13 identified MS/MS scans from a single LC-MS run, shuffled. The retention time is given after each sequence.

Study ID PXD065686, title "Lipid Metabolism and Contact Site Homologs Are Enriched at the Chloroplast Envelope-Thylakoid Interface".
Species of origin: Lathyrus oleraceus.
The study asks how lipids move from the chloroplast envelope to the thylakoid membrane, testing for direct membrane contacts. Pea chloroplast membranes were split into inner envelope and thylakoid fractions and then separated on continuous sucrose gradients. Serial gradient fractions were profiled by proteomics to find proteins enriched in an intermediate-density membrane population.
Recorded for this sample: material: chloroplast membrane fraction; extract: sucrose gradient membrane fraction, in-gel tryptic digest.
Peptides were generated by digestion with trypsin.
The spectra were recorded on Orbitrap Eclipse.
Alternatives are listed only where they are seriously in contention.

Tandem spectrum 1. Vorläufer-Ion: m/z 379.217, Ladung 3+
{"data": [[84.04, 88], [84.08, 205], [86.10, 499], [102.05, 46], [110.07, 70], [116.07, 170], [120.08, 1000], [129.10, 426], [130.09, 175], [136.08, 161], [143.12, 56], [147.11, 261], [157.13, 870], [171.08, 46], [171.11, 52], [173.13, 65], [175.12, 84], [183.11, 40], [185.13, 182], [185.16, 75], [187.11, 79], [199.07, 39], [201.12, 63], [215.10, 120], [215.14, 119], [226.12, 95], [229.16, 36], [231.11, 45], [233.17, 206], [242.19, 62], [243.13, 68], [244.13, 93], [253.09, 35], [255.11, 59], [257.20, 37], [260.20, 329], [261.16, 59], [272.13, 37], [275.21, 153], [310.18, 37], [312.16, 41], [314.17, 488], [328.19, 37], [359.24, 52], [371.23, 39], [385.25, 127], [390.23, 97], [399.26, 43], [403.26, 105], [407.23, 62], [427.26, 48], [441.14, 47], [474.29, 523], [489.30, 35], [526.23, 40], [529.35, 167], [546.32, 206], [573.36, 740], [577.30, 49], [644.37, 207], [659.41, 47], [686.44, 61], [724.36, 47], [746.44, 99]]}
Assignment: FLESLGVDKK [99%]
Peak labels: 147.11 [y1+], 275.21 [y2+], 390.23 [y3+], 489.30 [y4+], 546.32 [y5+], 659.41 [y6+], 746.44 [y7+], 261.16 [b2+], 129.10 [y1-H2O+], 130.09 [y1-NH3+], 257.20 [y2-H2O+], 187.11 [y3-NH3++], 233.17 [a2+], 84.04 [immonium E-H2O], 84.08 [immonium K-NH3], 86.10 [immonium L/I], 102.05 [immonium E], 120.08 [immonium F]
Retention time: 42.9 min

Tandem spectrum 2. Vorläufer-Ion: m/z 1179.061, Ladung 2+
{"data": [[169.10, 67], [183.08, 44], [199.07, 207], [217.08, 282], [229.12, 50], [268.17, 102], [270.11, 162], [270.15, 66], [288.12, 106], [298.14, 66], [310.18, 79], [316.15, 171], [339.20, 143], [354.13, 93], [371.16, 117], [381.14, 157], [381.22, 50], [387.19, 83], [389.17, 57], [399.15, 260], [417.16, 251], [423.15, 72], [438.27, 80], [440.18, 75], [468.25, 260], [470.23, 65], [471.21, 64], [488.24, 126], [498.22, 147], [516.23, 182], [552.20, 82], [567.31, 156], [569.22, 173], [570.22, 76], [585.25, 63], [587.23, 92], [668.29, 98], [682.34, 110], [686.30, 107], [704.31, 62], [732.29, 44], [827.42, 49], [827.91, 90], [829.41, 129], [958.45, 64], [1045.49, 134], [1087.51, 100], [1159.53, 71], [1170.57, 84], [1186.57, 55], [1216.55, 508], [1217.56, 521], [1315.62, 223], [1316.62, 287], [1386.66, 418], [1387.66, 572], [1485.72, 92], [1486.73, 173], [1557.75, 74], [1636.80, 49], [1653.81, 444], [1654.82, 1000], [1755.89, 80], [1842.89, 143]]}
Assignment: EASEVSTPAVAVGNSEFDVSAYK [98%]
Peak labels: 310.18 [y2+], 381.22 [y3+], 468.25 [y4+], 567.31 [y5+], 682.34 [y6+], 829.41 [y7+], 958.45 [y8+], 1045.49 [y9+], 1159.53 [y10+], 1216.55 [y11+], 1315.62 [y12+], 1386.66 [y13+], 1485.72 [y14+], 1653.81 [y16+], 827.42 [y16++], 288.12 [b3+], 417.16 [b4+], 516.23 [b5+], 704.31 [b7+], 1636.80 [y16-NH3+], 183.08 [b2-H2O+], 270.11 [b3-H2O+], 399.15 [b4-H2O+], 498.22 [b5-H2O+], 585.25 [b6-H2O+], 686.30 [b7-H2O+], 389.17 [a4+], 488.24 [a5+], 169.10 [int(PA)], 199.07 [int(SE-H2O)], 217.08 [int(SE)], 229.12 [int(EV)], 268.17 [int(PAV)], 270.15 [int(TPA)], 298.14 [int(SEV-H2O)], 316.15 [int(SEV)], 339.20 [int(PAVA)], 387.19 [int(ASEV)], 438.27 [int(PAVAV)], 827.91 [y16++ M+1], 1217.56 [y11+ M+1], 1316.62 [y12+ M+1], 1387.66 [y13+ M+1]
Retention time: 78.4 min

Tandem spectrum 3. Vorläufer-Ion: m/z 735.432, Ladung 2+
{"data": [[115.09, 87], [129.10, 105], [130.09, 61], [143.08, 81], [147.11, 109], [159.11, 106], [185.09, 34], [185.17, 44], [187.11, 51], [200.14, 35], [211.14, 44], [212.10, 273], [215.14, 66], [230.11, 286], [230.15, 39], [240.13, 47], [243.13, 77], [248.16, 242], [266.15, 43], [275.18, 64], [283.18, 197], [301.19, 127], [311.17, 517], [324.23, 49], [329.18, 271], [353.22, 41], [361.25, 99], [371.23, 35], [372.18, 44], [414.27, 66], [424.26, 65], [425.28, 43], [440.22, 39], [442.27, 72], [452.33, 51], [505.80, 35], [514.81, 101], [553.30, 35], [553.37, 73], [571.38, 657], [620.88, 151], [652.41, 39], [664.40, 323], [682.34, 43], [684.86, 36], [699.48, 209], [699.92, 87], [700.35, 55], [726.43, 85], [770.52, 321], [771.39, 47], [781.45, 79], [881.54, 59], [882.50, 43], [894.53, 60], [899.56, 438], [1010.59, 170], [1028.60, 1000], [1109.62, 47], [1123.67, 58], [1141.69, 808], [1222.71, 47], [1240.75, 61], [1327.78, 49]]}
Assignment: AASVIEEAKPLLTK [99%]
Peak labels: 147.11 [y1+], 248.16 [y2+], 361.25 [y3+], 699.48 [y6+], 770.52 [y7+], 899.56 [y8+], 1028.60 [y9+], 514.81 [y9++], 1141.69 [y10+], 1240.75 [y11+], 620.88 [y11++], 1327.78 [y12+], 664.40 [y12++], 699.92 [y13++], 143.08 [b2+], 230.11 [b3+], 329.18 [b4+], 442.27 [b5+], 700.35 [b7+], 771.39 [b8+], 1109.62 [b11+], 1222.71 [b12+], 129.10 [y1-H2O+], 130.09 [y1-NH3+], 230.15 [y2-H2O+], 553.37 [y5-H2O+], 881.54 [y8-H2O+], 1010.59 [y9-H2O+], 505.80 [y9-H2O++], 1123.67 [y10-H2O+], 212.10 [b3-H2O+], 311.17 [b4-H2O+], 424.26 [b5-H2O+], 553.30 [b6-H2O+], 682.34 [b7-H2O+], 115.09 [a2+], 301.19 [a4+], 414.27 [a5+], 726.43 [precursor-H2O++], 159.11 [int(SV-CO)], 187.11 [int(SV)], 200.14 [int(AK)], 211.14 [int(PL)], 215.14 [int(LT)], 243.13 [int(IE)], 324.23 [int(PLL)], 371.23 [int(ASVI)], 372.18 [int(IEE)], 425.28 [int(PLLT)], 452.33 [int(KPLL)]
Retention time: 58.7 min

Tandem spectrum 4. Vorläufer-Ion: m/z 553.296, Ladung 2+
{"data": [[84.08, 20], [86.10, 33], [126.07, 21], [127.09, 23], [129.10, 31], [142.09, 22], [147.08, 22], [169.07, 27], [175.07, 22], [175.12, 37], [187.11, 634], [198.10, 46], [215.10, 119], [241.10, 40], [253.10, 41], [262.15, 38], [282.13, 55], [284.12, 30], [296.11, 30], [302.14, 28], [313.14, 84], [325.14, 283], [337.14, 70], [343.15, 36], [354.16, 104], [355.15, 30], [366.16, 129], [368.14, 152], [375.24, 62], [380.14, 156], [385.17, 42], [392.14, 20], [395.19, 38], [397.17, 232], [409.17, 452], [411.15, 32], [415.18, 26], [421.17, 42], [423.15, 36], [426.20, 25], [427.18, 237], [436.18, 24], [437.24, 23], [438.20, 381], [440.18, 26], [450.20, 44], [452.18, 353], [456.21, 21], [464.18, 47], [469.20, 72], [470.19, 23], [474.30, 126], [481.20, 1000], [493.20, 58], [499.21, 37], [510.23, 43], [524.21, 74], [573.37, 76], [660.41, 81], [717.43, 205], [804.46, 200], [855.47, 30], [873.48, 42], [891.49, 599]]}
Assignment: DVSSGSVVISR [99%]
Peak labels: 175.12 [y1+], 262.15 [y2+], 375.24 [y3+], 474.30 [y4+], 573.37 [y5+], 660.41 [y6+], 717.43 [y7+], 804.46 [y8+], 891.49 [y9+], 215.10 [b2+], 302.14 [b3+], 873.48 [y9-H2O+], 437.24 [y9-H2O++], 284.12 [b3-H2O+], 187.11 [a2+], 86.10 [immonium L/I]
Retention time: 34.7 min

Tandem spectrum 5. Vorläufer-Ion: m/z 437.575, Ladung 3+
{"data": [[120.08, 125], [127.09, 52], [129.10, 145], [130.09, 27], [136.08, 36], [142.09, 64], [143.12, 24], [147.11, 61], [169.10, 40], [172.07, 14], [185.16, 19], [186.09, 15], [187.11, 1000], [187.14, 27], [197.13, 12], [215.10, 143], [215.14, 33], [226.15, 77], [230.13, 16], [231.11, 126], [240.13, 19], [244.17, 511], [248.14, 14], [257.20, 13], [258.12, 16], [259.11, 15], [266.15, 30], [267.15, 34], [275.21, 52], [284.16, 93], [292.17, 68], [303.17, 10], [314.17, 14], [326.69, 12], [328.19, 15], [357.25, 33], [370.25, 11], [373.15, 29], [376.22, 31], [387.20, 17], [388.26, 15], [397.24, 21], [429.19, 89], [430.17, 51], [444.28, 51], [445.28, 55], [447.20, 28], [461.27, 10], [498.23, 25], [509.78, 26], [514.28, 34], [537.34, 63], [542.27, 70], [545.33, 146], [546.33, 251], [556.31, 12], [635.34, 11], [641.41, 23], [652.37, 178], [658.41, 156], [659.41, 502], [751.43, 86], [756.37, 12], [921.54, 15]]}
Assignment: QFNGLVDVYKK [99%]
Peak labels: 147.11 [y1+], 275.21 [y2+], 537.34 [y4+], 652.37 [y5+], 326.69 [y5++], 751.43 [y6+], 376.22 [y6++], 921.54 [y8+], 461.27 [y8++], 447.20 [b4+], 129.10 [y1-H2O+], 130.09 [y1-NH3+], 257.20 [y2-H2O+], 635.34 [y5-NH3+], 509.78 [y9-NH3++], 258.12 [b2-H2O+], 259.11 [b2-NH3+], 373.15 [b3-NH3+], 429.19 [b4-H2O+], 430.17 [b4-NH3+], 542.27 [b5-H2O+], 756.37 [b7-H2O+], 248.14 [a2+], 314.17 [int(VDV)], 328.19 [int(LVD)], 120.08 [immonium F], 136.08 [immonium Y]
Retention time: 49.5 min

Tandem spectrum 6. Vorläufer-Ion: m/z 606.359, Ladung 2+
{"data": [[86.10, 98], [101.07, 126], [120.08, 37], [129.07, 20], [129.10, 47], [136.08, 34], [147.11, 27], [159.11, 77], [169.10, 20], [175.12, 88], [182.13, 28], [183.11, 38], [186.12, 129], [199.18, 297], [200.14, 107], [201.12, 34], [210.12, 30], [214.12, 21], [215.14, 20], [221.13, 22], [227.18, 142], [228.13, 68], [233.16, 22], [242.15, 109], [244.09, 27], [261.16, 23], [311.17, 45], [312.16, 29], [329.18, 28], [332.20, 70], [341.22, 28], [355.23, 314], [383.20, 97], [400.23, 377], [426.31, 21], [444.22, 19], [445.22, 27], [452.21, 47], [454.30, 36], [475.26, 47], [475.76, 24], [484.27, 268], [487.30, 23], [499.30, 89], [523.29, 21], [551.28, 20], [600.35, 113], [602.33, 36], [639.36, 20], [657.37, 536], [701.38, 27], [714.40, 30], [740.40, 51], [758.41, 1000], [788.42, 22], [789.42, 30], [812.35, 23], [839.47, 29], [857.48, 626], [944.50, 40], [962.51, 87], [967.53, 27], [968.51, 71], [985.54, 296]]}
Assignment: LLQVTGTVPQR [99%]
Peak labels: 175.12 [y1+], 400.23 [y3+], 499.30 [y4+], 600.35 [y5+], 657.37 [y6+], 758.41 [y7+], 857.48 [y8+], 985.54 [y9+], 227.18 [b2+], 355.23 [b3+], 454.30 [b4+], 383.20 [y3-NH3+], 639.36 [y6-H2O+], 740.40 [y7-H2O+], 839.47 [y8-H2O+], 967.53 [y9-H2O+], 968.51 [y9-NH3+], 484.27 [y9-H2O++], 199.18 [a2+], 426.31 [a4+], 183.11 [int(VT-H2O)], 200.14 [int(QV-CO)], 201.12 [int(VT)], 228.13 [int(QV)], 242.15 [int(LQ)], 311.17 [int(QVT-H2O)], 329.18 [int(QVT)], 341.22 [int(LQV)], 86.10 [immonium L/I], 101.07 [immonium Q]
Retention time: 46.5 min

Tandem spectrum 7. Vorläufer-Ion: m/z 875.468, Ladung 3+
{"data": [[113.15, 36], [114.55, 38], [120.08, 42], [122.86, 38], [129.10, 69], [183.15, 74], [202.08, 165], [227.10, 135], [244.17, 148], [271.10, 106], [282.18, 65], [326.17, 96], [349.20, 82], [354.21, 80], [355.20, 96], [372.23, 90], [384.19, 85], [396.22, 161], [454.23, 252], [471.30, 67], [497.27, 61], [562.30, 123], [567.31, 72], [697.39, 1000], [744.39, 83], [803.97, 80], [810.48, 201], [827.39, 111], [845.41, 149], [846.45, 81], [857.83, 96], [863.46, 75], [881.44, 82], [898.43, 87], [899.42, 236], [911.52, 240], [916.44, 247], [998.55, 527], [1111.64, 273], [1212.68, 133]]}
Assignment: NSSLSDQLAPLANTTLSTLPEVQPK [99%]
Peak labels: 244.17 [y2+], 372.23 [y3+], 471.30 [y4+], 697.39 [y6+], 349.20 [y6++], 810.48 [y7+], 911.52 [y8+], 998.55 [y9+], 1111.64 [y10+], 1212.68 [y11+], 202.08 [b2+], 845.41 [b8+], 916.44 [b9+], 129.10 [y1-H2O+], 354.21 [y3-H2O+], 355.20 [y3-NH3+], 271.10 [b3-H2O+], 384.19 [b4-H2O+], 827.39 [b8-H2O+], 898.43 [b9-H2O+], 899.42 [b9-NH3+], 227.10 [int(PE)], 282.18 [int(LAP)], 326.17 [int(PEV)], 396.22 [int(PLAN)], 454.23 [int(PEVQ)]
Retention time: 98.3 min

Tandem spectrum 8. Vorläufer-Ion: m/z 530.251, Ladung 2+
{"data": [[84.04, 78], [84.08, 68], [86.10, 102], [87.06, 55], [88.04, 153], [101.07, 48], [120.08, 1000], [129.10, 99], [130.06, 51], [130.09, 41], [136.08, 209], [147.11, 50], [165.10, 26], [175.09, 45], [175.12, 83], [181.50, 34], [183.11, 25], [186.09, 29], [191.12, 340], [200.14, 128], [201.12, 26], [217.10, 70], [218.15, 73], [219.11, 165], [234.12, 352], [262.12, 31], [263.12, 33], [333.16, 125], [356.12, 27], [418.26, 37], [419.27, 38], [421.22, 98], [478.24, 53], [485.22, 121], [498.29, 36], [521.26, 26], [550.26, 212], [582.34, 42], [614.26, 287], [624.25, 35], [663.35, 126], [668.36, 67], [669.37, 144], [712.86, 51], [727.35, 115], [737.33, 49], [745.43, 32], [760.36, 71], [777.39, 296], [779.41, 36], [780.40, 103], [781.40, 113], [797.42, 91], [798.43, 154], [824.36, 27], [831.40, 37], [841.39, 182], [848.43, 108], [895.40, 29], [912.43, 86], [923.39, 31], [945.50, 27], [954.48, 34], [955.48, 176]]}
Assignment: FANIEYM[Oxidation]R [99%]
Peak labels: 175.12 [y1+], 485.22 [y3+], 614.26 [y4+], 727.35 [y5+], 841.39 [y6+], 912.43 [y7+], 219.11 [b2+], 333.16 [b3+], 421.22 [y3-CH4SO+], 550.26 [y4-CH4SO+], 663.35 [y5-CH4SO+], 777.39 [y6-CH4SO+], 824.36 [y6-NH3+], 848.43 [y7-CH4SO+], 895.40 [y7-NH3+], 191.12 [a2+], 186.09 [int(AN)], 84.04 [immonium E-H2O], 86.10 [immonium L/I], 87.06 [immonium N], 120.08 [immonium F], 136.08 [immonium Y]
Retention time: 37.2 min

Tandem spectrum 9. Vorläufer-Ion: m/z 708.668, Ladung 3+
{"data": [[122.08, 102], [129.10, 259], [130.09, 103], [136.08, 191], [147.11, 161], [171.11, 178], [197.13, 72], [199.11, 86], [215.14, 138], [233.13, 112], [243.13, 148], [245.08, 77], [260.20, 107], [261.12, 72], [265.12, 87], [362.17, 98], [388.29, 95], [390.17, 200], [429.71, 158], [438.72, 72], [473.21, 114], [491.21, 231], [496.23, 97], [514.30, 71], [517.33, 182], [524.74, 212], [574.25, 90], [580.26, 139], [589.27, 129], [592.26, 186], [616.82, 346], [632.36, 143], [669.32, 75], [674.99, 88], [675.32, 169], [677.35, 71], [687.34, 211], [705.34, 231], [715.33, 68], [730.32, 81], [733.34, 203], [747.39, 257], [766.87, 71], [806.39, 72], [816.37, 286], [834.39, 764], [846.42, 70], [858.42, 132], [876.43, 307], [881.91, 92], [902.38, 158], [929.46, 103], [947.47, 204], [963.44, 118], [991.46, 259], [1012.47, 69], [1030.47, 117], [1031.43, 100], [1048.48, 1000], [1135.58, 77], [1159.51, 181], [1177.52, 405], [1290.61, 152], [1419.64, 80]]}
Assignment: TPYETLELEGDEDDEKIK [98%]
Peak labels: 147.11 [y1+], 260.20 [y2+], 388.29 [y3+], 517.33 [y4+], 632.36 [y5+], 747.39 [y6+], 876.43 [y7+], 438.72 [y7++], 991.46 [y8+], 496.23 [y8++], 1048.48 [y9+], 524.74 [y9++], 1177.52 [y10+], 589.27 [y10++], 1290.61 [y11+], 1419.64 [y12+], 766.87 [y13++], 881.91 [y15++], 963.44 [y16++], 674.99 [y17+++], 199.11 [b2+], 362.17 [b3+], 491.21 [b4+], 592.26 [b5+], 705.34 [b6+], 834.39 [b7+], 947.47 [b8+], 129.10 [y1-H2O+], 130.09 [y1-NH3+], 858.42 [y7-H2O+], 429.71 [y7-H2O++], 1030.47 [y9-H2O+], 1159.51 [y10-H2O+], 580.26 [y10-H2O++], 473.21 [b4-H2O+], 574.25 [b5-H2O+], 687.34 [b6-H2O+], 816.37 [b7-H2O+], 929.46 [b8-H2O+], 171.11 [a2+], 677.35 [a6+], 806.39 [a7+], 197.13 [int(TL-H2O)], 215.14 [int(TL)], 233.13 [int(PY-CO)], 243.13 [int(LE)], 245.08 [int(DE)], 261.12 [int(PY)], 390.17 [int(PYE)], 733.34 [int(PYETLE)], 136.08 [immonium Y], 675.32 [y17+++ M+1]
Retention time: 60.7 min

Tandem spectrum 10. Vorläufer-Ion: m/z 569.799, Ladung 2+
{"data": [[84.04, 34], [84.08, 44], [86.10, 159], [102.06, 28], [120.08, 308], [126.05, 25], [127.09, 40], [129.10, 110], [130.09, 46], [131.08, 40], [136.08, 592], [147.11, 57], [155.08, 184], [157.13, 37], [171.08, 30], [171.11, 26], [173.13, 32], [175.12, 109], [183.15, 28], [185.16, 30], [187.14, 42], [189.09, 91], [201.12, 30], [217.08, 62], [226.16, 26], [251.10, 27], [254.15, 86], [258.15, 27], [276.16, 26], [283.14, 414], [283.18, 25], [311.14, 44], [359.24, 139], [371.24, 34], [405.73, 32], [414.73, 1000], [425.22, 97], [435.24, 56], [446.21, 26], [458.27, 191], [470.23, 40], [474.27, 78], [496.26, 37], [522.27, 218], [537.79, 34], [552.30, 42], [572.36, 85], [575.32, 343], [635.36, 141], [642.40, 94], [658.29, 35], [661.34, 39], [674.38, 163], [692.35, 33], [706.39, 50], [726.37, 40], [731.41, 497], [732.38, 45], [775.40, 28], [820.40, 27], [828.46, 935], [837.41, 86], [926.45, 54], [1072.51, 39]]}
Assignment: FYPGVTDALR [99%]
Peak labels: 175.12 [y1+], 359.24 [y3+], 474.27 [y4+], 575.32 [y5+], 674.38 [y6+], 731.41 [y7+], 828.46 [y8+], 414.73 [y8++], 496.26 [y9++], 311.14 [b2+], 405.73 [y8-H2O++], 283.14 [a2+], 127.09 [int(PG-CO)], 155.08 [int(PG)], 173.13 [int(VT-CO)], 189.09 [int(TD-CO)], 201.12 [int(VT)], 217.08 [int(TD)], 254.15 [int(PGV)], 470.23 [int(PGVTD)], 86.10 [immonium L/I], 120.08 [immonium F], 136.08 [immonium Y]
Probably mixed in: VSHTPLSDYAISIM[Oxidation]R/3 at m/z 569.29, with 425.22 [b4+], 435.24 [y3+], 522.27 [b5+], 635.36 [b6+], 706.39 [y6+], 837.41 [b8+]
Retention time: 63.1 min

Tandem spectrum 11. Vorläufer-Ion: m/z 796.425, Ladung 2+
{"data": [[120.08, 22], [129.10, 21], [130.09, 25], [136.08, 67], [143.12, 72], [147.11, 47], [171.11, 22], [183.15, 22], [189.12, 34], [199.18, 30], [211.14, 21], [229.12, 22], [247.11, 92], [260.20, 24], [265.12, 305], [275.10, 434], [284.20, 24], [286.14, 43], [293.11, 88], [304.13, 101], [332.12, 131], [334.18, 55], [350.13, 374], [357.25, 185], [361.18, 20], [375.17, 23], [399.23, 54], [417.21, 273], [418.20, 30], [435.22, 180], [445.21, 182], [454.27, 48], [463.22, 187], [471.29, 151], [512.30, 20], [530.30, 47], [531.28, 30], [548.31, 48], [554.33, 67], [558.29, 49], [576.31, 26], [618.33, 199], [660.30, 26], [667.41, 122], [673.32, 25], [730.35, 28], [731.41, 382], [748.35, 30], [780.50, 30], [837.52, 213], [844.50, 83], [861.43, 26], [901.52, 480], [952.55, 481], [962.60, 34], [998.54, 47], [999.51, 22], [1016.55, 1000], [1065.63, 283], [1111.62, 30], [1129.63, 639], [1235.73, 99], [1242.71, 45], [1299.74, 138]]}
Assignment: EYGLIDGIIM[Oxidation]NPLK [99%]
Peak labels: 147.11 [y1+], 260.20 [y2+], 357.25 [y3+], 471.29 [y4+], 618.33 [y5+], 731.41 [y6+], 844.50 [y7+], 901.52 [y8+], 1016.55 [y9+], 1129.63 [y10+], 1242.71 [y11+], 1299.74 [y12+], 293.11 [b2+], 350.13 [b3+], 463.22 [b4+], 576.31 [b5+], 748.35 [b7+], 861.43 [b8+], 129.10 [y1-H2O+], 130.09 [y1-NH3+], 454.27 [y4-NH3+], 554.33 [y5-CH4SO+], 667.41 [y6-CH4SO+], 837.52 [y8-CH4SO+], 952.55 [y9-CH4SO+], 998.54 [y9-H2O+], 999.51 [y9-NH3+], 1065.63 [y10-CH4SO+], 1111.62 [y10-H2O+], 1235.73 [y12-CH4SO+], 275.10 [b2-H2O+], 332.12 [b3-H2O+], 445.21 [b4-H2O+], 558.29 [b5-H2O+], 673.32 [b6-H2O+], 730.35 [b7-H2O+], 265.12 [a2+], 435.22 [a4+], 548.31 [a5+], 143.12 [int(GL-CO)], 171.11 [int(GL)], 183.15 [int(PL-CO)], 211.14 [int(PL)], 229.12 [int(ID)], 284.20 [int(GLI)], 286.14 [int(IDG)], 334.18 [int(YGL)], 375.17 [int(IM[Oxidation]N)], 399.23 [int(GLID)], 136.08 [immonium Y]
Retention time: 95.8 min

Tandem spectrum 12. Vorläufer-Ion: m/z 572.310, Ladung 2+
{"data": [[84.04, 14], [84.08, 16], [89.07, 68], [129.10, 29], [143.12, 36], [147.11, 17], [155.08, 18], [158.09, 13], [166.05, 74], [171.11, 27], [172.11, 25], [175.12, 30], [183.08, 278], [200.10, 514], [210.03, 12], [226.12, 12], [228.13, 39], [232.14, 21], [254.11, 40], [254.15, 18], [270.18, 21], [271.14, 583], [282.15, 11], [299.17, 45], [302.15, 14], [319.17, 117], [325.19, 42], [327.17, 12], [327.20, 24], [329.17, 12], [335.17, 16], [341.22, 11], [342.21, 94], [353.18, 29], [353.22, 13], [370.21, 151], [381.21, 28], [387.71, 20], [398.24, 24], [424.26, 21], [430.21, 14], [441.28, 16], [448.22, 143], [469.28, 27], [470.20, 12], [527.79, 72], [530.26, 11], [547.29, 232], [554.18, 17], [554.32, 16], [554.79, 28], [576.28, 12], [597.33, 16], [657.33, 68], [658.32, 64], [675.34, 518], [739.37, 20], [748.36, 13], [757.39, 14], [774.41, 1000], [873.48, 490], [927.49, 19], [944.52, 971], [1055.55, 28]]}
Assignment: AQAVVQVESGR [99%]
Peak labels: 175.12 [y1+], 232.14 [y2+], 319.17 [y3+], 448.22 [y4+], 547.29 [y5+], 675.34 [y6+], 774.41 [y7+], 387.71 [y7++], 873.48 [y8+], 944.52 [y9+], 200.10 [b2+], 271.14 [b3+], 370.21 [b4+], 469.28 [b5+], 597.33 [b6+], 158.09 [y1-NH3+], 302.15 [y3-NH3+], 430.21 [y4-H2O+], 530.26 [y5-NH3+], 657.33 [y6-H2O+], 658.32 [y6-NH3+], 329.17 [y6-H2O++], 757.39 [y7-NH3+], 927.49 [y9-NH3+], 1055.55 [y10-NH3+], 527.79 [y10-H2O++], 183.08 [b2-NH3+], 254.11 [b3-NH3+], 353.18 [b4-NH3+], 172.11 [a2+], 342.21 [a4+], 441.28 [a5+], 143.12 [int(AV-CO)], 171.11 [int(AV)], 228.13 [int(VQ)], 270.18 [int(AVV)], 299.17 [int(QAV)], 327.20 [int(VVQ)], 398.24 [int(QAVV)], 84.04 [immonium E-H2O]
Retention time: 21.2 min

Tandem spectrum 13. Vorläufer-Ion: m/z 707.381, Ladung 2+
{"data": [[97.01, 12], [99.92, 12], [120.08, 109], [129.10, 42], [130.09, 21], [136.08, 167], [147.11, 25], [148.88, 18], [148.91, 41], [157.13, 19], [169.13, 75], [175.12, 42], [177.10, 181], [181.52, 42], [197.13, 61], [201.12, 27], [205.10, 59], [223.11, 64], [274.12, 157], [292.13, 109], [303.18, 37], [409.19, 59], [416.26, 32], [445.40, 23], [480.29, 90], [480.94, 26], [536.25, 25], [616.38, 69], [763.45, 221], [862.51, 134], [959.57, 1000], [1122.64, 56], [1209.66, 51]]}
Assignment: GFSYPVFSLLGAR [99%]
Peak labels: 175.12 [y1+], 303.18 [y3+], 416.26 [y4+], 616.38 [y6+], 763.45 [y7+], 862.51 [y8+], 959.57 [y9+], 480.29 [y9++], 1122.64 [y10+], 1209.66 [y11+], 205.10 [b2+], 292.13 [b3+], 274.12 [b3-H2O+], 177.10 [a2+], 169.13 [int(PV-CO)], 197.13 [int(PV)], 201.12 [int(SL)], 120.08 [immonium F], 136.08 [immonium Y]
Retention time: 104.2 min